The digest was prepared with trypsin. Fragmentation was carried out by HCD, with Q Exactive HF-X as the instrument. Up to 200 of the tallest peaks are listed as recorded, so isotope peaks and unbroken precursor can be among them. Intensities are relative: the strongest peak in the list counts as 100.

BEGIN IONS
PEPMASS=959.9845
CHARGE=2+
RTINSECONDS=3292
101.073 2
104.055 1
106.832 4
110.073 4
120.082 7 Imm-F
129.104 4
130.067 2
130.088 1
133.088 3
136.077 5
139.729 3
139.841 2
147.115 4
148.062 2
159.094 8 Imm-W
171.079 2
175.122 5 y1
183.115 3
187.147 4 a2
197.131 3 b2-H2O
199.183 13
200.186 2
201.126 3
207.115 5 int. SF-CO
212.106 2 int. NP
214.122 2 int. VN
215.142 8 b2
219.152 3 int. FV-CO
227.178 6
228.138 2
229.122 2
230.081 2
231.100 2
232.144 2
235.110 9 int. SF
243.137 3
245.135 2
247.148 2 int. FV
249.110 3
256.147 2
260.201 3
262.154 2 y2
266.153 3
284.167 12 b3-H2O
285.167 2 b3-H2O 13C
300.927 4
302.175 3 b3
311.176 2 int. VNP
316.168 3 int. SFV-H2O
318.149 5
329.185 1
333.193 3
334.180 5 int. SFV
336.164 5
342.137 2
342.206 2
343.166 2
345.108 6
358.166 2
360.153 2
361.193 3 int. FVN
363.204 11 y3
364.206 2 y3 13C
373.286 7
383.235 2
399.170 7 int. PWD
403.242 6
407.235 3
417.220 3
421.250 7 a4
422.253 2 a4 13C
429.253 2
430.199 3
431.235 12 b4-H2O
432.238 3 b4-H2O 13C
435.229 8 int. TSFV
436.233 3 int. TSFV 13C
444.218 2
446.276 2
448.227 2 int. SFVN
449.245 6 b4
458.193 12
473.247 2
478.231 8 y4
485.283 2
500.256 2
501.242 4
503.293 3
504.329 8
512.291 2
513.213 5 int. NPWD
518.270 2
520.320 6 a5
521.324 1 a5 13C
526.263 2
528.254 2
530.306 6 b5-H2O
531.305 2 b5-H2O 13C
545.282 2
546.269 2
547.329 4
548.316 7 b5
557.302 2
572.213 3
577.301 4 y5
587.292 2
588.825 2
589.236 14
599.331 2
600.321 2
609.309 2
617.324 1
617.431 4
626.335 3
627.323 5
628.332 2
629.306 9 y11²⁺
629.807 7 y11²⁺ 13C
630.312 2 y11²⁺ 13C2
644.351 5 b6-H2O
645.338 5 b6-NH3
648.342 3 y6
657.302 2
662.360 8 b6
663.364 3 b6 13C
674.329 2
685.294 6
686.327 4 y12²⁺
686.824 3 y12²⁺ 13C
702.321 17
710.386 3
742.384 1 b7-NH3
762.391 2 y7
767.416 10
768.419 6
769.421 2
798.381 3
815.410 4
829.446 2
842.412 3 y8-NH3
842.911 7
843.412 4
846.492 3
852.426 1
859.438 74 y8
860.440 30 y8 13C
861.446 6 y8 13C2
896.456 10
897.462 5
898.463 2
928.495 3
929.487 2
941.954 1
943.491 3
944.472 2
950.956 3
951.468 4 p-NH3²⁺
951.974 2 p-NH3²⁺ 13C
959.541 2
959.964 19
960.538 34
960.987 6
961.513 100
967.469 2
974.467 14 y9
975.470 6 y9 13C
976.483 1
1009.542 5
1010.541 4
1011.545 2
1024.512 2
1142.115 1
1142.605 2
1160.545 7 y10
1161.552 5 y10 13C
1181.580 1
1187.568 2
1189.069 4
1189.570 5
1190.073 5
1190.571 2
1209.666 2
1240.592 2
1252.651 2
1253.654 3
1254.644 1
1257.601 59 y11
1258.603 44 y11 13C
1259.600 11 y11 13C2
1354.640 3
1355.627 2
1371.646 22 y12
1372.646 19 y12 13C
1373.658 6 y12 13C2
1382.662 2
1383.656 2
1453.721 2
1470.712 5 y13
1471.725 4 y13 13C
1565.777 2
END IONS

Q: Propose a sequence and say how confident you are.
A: LTSFVNPWDPNAVDTSR
Confidence: 99%
Also possible: none close